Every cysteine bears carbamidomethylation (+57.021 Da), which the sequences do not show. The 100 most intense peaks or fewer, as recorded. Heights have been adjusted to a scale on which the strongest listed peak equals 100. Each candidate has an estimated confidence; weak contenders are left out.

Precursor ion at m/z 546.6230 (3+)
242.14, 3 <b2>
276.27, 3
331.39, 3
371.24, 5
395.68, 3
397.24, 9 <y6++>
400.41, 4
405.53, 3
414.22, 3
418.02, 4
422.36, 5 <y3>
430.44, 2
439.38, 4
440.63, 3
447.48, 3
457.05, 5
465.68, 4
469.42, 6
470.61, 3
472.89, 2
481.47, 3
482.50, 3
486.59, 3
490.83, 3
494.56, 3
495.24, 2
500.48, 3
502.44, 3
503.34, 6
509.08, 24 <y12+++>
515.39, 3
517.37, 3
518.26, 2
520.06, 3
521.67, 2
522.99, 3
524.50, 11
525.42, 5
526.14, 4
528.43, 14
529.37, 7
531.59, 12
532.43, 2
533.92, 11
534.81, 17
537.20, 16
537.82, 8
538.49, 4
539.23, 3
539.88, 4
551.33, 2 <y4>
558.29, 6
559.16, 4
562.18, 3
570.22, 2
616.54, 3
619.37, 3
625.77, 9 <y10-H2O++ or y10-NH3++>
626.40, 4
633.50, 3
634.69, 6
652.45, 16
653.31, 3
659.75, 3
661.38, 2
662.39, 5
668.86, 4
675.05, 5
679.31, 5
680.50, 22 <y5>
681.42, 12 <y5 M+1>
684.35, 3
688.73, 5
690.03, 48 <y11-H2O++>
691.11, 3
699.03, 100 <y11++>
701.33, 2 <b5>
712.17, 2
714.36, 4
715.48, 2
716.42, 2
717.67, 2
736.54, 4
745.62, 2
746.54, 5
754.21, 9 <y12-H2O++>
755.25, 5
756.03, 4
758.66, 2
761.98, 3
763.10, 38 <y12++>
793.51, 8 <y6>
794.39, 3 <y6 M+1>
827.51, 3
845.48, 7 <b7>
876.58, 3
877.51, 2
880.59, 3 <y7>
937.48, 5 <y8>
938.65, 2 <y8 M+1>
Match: IKEQW(ox)GSLEEFKK, more likely than not

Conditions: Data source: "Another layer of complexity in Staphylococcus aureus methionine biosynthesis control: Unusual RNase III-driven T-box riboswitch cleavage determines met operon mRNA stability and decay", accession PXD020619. Material from Staphylococcus aureus subsp. aureus str. Newman was analysed. Experimental condition: strain: Newman; material: cells; medium: chemically defined medium without methionine; treatment: methionine addition after methionine deprivation; dose: 10 mM methionine; time: 60 min after methionine addition; method: Orbitrap Elite, label-free. Peptides were produced with trypsin as the protease. Acquired with CID fragmentation. Low-resolution MS/MS; allow 0.5 m/z on fragment masses.